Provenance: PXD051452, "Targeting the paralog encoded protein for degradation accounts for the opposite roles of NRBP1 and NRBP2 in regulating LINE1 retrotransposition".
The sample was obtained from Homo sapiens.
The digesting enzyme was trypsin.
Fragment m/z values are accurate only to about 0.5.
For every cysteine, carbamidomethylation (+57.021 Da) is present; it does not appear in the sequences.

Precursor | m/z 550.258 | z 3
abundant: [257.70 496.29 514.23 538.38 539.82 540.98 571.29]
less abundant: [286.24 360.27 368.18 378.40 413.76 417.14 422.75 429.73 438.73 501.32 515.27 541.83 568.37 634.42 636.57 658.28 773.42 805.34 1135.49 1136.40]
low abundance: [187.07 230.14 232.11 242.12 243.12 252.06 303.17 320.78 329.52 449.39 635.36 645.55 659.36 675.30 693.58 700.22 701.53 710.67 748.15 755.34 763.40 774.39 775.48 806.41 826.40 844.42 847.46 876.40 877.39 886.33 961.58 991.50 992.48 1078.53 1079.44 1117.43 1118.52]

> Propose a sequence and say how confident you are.
1) TKEM[Oxidation]EGLADSGPGGAGR, probability 99%

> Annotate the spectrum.
230.14 b2
232.11 y2
257.70 y6++
286.24 y7++
303.17 y3
360.27 y4
378.40 y9-H2O++
413.76 y10-H2O++
417.14 y5
422.75 y10++
429.73 b8-H2O++
438.73 b8++
496.29 b9++ or y6-H2O
514.23 y6
515.27 y6 M+1
539.82 b10++
568.37 b11++
571.29 y7
658.28 y8
659.36 y8 M+1
675.30 b6-NH3
700.22 b15-H2O++
755.34 y9-H2O
773.42 y9
805.34 b7
806.41 b7 M+1
826.40 y10-H2O
844.42 y10
876.40 b8
991.50 b9
992.48 b9 M+1
1078.53 b10
1079.44 b10 M+1
1117.43 b11-H2O
1118.52 b11-H2O M+1
1135.49 b11
1136.40 b11 M+1

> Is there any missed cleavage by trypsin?
1, namely after K2.